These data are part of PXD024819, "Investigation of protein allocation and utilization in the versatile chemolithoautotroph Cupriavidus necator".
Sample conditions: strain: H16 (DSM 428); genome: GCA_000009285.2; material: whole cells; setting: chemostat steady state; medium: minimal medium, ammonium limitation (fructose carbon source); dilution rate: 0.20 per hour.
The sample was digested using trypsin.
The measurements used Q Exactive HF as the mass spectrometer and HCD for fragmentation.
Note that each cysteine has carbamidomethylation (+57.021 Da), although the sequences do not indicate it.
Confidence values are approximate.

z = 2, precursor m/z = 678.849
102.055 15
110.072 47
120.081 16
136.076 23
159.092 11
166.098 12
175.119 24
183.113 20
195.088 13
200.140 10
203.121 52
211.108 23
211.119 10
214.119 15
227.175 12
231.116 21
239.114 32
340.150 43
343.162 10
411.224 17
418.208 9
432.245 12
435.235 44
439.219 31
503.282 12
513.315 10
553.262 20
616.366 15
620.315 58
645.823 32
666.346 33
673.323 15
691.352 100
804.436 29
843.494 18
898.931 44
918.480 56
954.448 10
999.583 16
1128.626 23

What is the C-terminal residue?
Arginine [R].

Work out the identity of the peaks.
E immonium at 102.06; Y immonium at 136.08; y1 at 175.12; a2 at 183.11; b2 at 211.11; int. VN at 214.12; b3 at 340.15; int. EVN at 343.16; a4 at 411.22; y3-NH3 at 418.21; y3 at 435.24; b4 at 439.22; b5 at 553.26; y5 at 620.32; b6 at 666.35; y6 at 691.35; y7 at 804.44; y8 at 918.48

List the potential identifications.
(pyro)-QVEVNIAGQPYR
Confidence: 0.99

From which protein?
Cell division protein ZapA (H16_A2974, Q0K7H1), residues 5 to 16.

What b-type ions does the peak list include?
b2, b3, b4, b5 and b6.

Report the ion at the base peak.
The peak at m/z 691.352 belongs to y6, i.e. the last 6 residues (AGQPYR), charge 1+.